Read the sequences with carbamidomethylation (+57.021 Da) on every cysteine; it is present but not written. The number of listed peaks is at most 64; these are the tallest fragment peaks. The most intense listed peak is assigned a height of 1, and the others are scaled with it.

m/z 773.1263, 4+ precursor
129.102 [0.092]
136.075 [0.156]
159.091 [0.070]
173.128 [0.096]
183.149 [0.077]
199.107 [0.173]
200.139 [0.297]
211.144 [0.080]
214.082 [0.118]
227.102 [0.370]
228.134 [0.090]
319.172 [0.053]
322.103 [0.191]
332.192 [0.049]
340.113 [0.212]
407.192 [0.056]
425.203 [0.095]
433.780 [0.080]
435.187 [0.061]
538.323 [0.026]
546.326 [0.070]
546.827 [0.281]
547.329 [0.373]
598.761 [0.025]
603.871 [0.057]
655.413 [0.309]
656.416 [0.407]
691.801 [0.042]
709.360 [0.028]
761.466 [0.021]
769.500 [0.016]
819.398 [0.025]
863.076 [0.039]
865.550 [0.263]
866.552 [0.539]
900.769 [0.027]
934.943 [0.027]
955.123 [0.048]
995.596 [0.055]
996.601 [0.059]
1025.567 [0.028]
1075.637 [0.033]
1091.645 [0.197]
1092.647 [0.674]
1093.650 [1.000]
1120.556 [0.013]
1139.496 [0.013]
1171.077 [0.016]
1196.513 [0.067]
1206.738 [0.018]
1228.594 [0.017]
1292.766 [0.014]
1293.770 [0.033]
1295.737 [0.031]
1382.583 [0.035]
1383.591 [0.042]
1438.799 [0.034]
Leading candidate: NIYLMDTSGKVVTATLWGEDADKFDGSR (confidence 0.60)
Peak assignments: {"200.14": "a2", "136.08": "immonium Y", "228.13": "b2", "159.09": "immonium W", "1196.51": "y11", "319.17": "y3", "691.80": "y12^2", "1383.59": "y12 13C", "1382.58": "y12", "709.36": "y6", "598.76": "y11^2", "1139.50": "y10"}

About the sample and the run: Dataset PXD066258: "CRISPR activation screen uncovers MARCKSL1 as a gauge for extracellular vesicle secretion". This one is from Homo sapiens. Cleavage enzyme: trypsin. The technique used to fragment the peptides was HCD.